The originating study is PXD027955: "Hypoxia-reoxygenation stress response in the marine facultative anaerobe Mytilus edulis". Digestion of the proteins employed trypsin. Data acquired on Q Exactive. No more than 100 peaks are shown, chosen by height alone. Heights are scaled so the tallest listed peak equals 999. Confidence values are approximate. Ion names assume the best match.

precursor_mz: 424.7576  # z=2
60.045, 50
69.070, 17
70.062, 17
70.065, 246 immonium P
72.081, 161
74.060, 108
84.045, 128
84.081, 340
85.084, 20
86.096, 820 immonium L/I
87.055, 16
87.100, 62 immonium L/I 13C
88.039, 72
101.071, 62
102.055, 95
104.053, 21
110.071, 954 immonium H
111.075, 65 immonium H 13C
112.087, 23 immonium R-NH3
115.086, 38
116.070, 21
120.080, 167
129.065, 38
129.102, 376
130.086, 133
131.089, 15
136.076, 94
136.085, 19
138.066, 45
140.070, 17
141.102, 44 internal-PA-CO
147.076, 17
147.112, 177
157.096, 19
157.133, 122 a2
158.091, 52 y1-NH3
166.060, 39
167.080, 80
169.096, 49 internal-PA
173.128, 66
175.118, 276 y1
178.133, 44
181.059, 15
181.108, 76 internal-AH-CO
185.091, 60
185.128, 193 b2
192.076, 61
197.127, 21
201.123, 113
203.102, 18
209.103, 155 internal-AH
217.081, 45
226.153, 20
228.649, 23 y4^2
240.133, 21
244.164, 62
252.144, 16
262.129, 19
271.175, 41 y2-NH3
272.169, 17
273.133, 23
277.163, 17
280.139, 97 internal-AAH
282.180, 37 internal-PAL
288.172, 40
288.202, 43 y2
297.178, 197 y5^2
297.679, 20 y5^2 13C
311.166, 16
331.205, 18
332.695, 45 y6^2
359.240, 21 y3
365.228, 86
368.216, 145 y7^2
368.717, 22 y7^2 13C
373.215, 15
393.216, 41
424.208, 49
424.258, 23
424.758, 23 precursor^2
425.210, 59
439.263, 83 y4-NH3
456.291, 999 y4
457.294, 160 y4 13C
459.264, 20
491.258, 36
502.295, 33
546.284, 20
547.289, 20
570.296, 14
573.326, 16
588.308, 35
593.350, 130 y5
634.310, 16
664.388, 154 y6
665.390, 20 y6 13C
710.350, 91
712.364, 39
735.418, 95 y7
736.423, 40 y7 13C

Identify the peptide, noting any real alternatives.
IAAHPALR
Match probability: 0.99

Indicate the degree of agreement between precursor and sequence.
-2.6 ppm, based on a calculated m/z of 424.7587.

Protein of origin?
SNX5_6_32 (MEDL_42952, A0A8S3TG69), residues 419 to 426.

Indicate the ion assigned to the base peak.
m/z 456.291, ion y4, the last 4 residues (PALR), charge 1+.